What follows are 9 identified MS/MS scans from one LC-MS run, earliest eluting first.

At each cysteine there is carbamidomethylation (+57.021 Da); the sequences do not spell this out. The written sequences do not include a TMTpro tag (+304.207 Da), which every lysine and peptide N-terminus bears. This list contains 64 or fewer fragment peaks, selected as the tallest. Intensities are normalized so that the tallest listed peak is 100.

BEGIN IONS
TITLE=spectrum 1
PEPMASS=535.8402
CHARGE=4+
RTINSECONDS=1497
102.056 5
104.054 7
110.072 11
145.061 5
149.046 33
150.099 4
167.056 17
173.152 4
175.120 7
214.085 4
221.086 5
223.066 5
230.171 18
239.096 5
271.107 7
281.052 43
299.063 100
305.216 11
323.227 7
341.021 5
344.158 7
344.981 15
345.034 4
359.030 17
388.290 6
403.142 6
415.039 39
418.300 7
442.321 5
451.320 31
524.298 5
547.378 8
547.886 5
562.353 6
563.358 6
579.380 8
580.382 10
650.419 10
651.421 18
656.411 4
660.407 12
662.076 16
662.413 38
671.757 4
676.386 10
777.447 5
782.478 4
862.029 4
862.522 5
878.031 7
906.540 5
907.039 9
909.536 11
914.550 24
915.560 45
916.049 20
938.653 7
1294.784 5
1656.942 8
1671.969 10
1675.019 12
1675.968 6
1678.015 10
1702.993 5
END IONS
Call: IEETNRPLKK
Conf.: good, 90%
Elemental formula: C77[13C]21H169N19[15N]6O26
Bonds covered: 6 of 9
From protein: Traf2 and NCK-interacting protein kinase (Tnik, P83510)
Residues: 779-788
Protein's organism: Mus musculus
Fragment ions: y1 at 451.320, tag ion at 305.216, b3 at 676.386, y4^2 at 547.378, b1 at 418.300, b6^2 at 524.298, imm E at 102.056, y2^2 at 442.321, b4 at 777.447, y9^2 at 862.029

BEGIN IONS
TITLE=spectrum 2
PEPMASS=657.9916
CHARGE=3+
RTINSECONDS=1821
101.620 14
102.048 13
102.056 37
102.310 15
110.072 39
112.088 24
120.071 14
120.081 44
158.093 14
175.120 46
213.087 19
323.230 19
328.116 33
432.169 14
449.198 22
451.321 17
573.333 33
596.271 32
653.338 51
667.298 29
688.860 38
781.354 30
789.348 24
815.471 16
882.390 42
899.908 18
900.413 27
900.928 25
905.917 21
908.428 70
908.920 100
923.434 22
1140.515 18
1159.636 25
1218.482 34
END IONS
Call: RELEEETNAFNCR
Conf.: firm, 99%
Elemental formula: C75[13C]7H131N23[15N]2O29S
Bonds covered: 6 of 12
From protein: Septin-8 (Septin8, Q8CHH9)
Residues: 389-401
Protein's organism: Mus musculus
Fragment ions: b8^2 at 653.338, y1 at 175.120, imm F at 120.081, y7 at 882.390, b9^2 at 688.860, imm E at 102.056, b2-17 at 573.333, y4 at 596.271, y6 at 781.354, y5 at 667.298, imm R-17 at 112.088, y3 at 449.198, b4-17 at 815.471, y1-17 at 158.093, y3-17 at 432.169

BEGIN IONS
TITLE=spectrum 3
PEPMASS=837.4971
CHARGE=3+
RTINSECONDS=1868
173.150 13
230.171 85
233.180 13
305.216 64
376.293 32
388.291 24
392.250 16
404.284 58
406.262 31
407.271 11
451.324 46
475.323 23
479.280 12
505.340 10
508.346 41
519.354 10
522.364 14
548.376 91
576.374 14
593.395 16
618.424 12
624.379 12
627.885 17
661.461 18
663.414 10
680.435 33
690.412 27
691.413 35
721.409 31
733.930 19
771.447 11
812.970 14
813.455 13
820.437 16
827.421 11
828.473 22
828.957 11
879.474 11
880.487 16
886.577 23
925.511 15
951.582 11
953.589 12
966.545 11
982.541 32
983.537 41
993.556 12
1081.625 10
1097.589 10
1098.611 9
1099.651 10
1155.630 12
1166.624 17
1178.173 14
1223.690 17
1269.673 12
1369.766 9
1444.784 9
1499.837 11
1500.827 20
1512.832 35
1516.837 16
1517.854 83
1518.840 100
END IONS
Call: SSIETKPDASPQLPK
Conf.: firm, 99%
Elemental formula: C93[13C]21H191N21[15N]6O34
Bonds covered: 9 of 14
From protein: Protein Aster-B (Gramd1b, Q80TI0)
Residues: 265-279
Protein's organism: Mus musculus
Fragment ions: y2 at 548.376, tag ion at 305.216, y1 at 451.324, b4 at 721.409, y5 at 886.577, b8^2 at 733.930, y3 at 661.461, b6^2 at 627.885, b1 at 392.250, b12^2 at 925.511, b10^2 at 812.970, b2 at 479.280

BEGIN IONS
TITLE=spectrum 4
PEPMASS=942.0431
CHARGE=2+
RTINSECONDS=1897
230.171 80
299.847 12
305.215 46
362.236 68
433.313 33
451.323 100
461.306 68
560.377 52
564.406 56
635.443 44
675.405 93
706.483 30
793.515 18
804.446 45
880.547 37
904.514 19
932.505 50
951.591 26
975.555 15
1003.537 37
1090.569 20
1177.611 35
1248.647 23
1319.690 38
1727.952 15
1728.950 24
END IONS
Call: GVVDEQASSAALK
Conf.: firm, 99%
Elemental formula: C69[13C]14H141N17[15N]4O27
Bonds covered: 12 of 12
From protein: Protein phosphatase 1 regulatory subunit 21 (Ppp1r21, Q3TDD9)
Residues: 30-42
Protein's organism: Mus musculus
Fragment ions: y1 at 451.323, b4 at 675.405, b1 at 362.236, b2 at 461.306, y2 at 564.406, b3 at 560.377, b6 at 932.505, tag ion at 305.215, b5 at 804.446, y3 at 635.443, b11 at 1319.690, b7 at 1003.537, y6 at 880.547, b9 at 1177.611, a2 at 433.313, y4 at 706.483, y7 at 951.591, b10 at 1248.647, b8 at 1090.569, a6 at 904.514, y5 at 793.515, a7 at 975.555

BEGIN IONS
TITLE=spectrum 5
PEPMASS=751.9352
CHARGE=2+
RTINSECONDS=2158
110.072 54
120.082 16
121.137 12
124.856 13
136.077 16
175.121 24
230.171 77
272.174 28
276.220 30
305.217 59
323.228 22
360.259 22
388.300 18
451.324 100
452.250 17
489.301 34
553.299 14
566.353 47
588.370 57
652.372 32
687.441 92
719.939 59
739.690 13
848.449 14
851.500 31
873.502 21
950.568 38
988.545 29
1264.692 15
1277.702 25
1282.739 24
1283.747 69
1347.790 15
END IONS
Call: M(ox)TVVWDK
Conf.: firm, 98%
Elemental formula: C56[13C]14H113N11[15N]4O18S
Bonds covered: 5 of 6
From protein: Dihydropyrimidinase-related protein 1 (Crmp1, P97427)
Residues: 362-368
Protein's organism: Mus musculus
Fragment ions: y1 at 451.324, b4-64 at 687.441, p-64^2 at 719.939, tag ion at 305.217, b3-64 at 588.370, y2 at 566.353, y5 at 950.568, b2-64 at 489.301, b3 at 652.372, y4 at 851.500, b6-64 at 988.545, b1 at 452.250, b2 at 553.299

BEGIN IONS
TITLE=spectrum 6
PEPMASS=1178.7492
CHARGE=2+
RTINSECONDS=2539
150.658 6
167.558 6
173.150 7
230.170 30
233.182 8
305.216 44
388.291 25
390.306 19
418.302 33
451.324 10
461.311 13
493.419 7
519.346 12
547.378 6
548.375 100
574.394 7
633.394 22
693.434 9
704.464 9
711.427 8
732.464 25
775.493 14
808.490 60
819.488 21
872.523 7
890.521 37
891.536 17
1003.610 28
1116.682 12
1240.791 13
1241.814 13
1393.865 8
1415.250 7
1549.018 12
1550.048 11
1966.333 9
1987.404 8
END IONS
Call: ITNVSAIIKPYPK
Conf.: firm, 99%
Elemental formula: C92[13C]21H189N19[15N]6O27
Bonds covered: 12 of 12
From protein: Phosphatidylinositol 4-kinase alpha (Pi4ka, E9Q3L2)
Residues: 1744-1756
Protein's organism: Mus musculus
Fragment ions: y2 at 548.375, y4 at 808.490, tag ion at 305.216, b6 at 890.521, b1 at 418.302, b7 at 1003.610, b4 at 732.464, b3 at 633.394, b5 at 819.488, a1 at 390.306, y5 at 1240.791, b9 at 1549.018, b8 at 1116.682, b2 at 519.346, y1 at 451.324, a4 at 704.464, y3 at 711.427, b6-18 at 872.523

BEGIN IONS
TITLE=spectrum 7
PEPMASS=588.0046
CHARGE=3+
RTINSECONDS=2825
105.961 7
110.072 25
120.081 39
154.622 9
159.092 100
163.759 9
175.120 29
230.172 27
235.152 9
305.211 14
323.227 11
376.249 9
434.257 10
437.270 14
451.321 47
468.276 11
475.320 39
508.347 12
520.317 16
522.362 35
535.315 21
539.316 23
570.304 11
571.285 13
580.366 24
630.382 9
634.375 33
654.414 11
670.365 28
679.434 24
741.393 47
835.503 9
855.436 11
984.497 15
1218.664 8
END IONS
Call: YAMAWGVVEK
Conf.: firm, 99%
Elemental formula: C70[13C]14H130N14[15N]4O20S
Bonds covered: 8 of 9
From protein: Serine beta-lactamase-like protein LACTB, mitochondrial (Lactb, Q9EP89)
Residues: 464-473
Protein's organism: Mus musculus
Fragment ions: imm W at 159.092, y1 at 451.321, b4 at 741.393, b3 at 670.365, y2 at 580.366, y3 at 679.434, b2 at 539.316, b6 at 984.497, b1 at 468.276

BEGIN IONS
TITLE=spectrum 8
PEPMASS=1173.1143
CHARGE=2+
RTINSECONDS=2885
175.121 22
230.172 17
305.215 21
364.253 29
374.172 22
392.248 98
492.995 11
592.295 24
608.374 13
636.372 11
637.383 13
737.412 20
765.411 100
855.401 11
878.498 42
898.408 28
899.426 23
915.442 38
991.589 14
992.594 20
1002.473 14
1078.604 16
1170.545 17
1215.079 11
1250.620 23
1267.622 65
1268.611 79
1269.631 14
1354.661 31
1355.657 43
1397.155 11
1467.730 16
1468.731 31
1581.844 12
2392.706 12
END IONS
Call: SPFEIISPPASPPEMTGQR
Conf.: firm, 99%
Elemental formula: C98[13C]7H166N24[15N]2O32S
Bonds covered: 11 of 18
From protein: Microtubule-associated protein 1A (Map1a, Q9QYR6)
Residues: 1762-1780
Protein's organism: Mus musculus
Fragment ions: b4 at 765.411, b1 at 392.248, y12 at 1267.622, y13 isotope at 1355.657, b5 at 878.498, y8 at 915.442, y13 at 1354.661, a1 at 364.253, y8-17 at 898.408, y5 at 592.295, PFE internal at 374.172, y1 at 175.121, tag ion at 305.215, y11 at 1170.545, y14 at 1467.730, b7 at 1078.604, b6 at 991.589, y9 at 1002.473, a3 at 608.374, b3 at 636.372

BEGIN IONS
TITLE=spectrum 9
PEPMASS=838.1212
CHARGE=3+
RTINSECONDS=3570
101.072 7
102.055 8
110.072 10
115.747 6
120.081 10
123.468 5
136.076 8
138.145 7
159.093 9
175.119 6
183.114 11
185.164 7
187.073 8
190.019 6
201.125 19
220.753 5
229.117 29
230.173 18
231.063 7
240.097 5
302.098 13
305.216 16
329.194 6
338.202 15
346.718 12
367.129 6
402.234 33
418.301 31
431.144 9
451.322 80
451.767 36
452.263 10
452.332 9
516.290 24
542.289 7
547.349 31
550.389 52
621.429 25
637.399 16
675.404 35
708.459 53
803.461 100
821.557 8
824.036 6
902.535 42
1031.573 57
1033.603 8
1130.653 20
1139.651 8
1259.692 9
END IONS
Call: IEQQVEVEADDMISAVK
Conf.: firm, 99%
Elemental formula: C96[13C]14H184N22[15N]4O37S
Bonds covered: 13 of 16
From protein: Tyrosine-protein kinase BAZ1B (Baz1b, Q9Z277)
Residues: 828-844
Protein's organism: Mus musculus
Fragment ions: b4 at 803.461, y1 at 451.322, b6 at 1031.573, y4 at 708.459, y2 at 550.389, b5 at 902.535, b3 at 675.404, b1 at 418.301, b2 at 547.349, y3 at 621.429, b7 at 1130.653, IS internal at 201.125, tag ion at 305.216, ADD internal at 302.098, IS-18 internal at 183.114, EADD internal at 431.144, b8 at 1259.692, AD internal at 187.073, y5 at 821.557, imm E at 102.055, DD internal at 231.063, imm Q at 101.072

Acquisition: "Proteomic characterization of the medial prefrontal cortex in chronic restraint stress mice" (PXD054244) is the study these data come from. This sample is of Mus musculus origin. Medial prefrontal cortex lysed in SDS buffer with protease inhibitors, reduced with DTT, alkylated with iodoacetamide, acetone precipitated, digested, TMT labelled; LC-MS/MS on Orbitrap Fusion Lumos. Digestion of the proteins employed trypsin. Analysis was carried out on Orbitrap Fusion Lumos.